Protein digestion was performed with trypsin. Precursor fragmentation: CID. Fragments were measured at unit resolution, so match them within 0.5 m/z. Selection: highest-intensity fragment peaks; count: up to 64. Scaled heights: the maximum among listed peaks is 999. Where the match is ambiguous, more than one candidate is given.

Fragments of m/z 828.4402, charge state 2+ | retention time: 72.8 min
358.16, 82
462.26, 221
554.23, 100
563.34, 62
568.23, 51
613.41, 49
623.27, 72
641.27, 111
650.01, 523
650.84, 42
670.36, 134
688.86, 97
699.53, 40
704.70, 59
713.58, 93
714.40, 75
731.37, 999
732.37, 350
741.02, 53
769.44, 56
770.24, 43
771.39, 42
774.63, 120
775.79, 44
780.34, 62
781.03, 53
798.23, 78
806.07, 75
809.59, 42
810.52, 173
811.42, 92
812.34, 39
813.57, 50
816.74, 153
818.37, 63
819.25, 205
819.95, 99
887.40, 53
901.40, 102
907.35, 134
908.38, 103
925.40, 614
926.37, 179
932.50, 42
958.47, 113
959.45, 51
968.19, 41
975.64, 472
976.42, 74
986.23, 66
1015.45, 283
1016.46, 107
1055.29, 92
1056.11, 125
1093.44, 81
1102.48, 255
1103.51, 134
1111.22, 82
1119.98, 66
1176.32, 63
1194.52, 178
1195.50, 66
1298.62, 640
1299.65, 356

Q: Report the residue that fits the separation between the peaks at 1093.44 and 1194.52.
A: Gap 101.08: threonine (T), residue mass 101.05.

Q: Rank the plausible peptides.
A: ASAQPVSGGGIPATPFAK
Confidence: very strong

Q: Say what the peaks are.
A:
mz,ion
358.16,b4+
462.26,y4+
554.23,b6+
563.34,y5+
623.27,b7-H2O+
641.27,b7+
650.01,y14++
670.36,a8+
731.37,y7+
732.37,y7+ isotope
812.34,b10+
819.25,parent-H2O++
901.40,y9+
907.35,b11-H2O+
925.40,b11+
926.37,b11+ isotope
958.47,y10+
959.45,y10+ isotope
1015.45,y11+
1016.46,y11+ isotope
1093.44,b13+
1102.48,y12+
1103.51,y12+ isotope
1194.52,b14+
1195.50,b14+ isotope
1298.62,y14+
1299.65,y14+ isotope

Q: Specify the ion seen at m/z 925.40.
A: The peak at m/z 925.40 is b11+: the first 11 residues (ASAQPVSGGGI), charge 1+.

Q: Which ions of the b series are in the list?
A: b4, b6, b7, b10, b11, b13 and b14.

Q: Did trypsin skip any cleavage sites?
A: Count: 0.